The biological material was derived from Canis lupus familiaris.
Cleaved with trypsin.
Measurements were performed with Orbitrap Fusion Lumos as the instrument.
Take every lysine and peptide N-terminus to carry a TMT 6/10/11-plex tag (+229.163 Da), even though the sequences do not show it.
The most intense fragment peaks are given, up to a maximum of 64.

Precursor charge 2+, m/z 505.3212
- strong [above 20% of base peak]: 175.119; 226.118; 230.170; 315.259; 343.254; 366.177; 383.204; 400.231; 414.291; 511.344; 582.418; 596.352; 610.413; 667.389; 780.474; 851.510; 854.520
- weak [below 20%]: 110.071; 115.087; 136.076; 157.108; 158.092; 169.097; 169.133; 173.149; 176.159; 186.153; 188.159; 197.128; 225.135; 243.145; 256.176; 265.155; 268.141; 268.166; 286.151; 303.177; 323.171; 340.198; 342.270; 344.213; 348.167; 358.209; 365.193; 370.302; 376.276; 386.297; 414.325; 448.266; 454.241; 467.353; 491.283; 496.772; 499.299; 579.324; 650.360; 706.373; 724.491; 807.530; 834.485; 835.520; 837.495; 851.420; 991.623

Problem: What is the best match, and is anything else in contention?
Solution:
1. LAPVPQR (99%)

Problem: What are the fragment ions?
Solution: 157.108 y1-H2O+, 158.092 y1-NH3+, 169.097 int AP, 169.133 int PV-CO, 175.119 y1+, 197.128 int PV, 226.118 int PQ, 230.170 cleaved tag, 268.166 int APV, 286.151 y2-NH3+, 303.177 y2+, 315.259 a1+, 343.254 b1+, 383.204 y3-NH3+, 386.297 a2+, 400.231 y3+, 414.291 b2+, 499.299 y4+, 511.344 b3+, 579.324 y5-NH3+, 582.418 a4+, 596.352 y5+, 610.413 b4+, 650.360 y6-NH3+, 667.389 y6+, 807.530 a6+, 835.520 b6+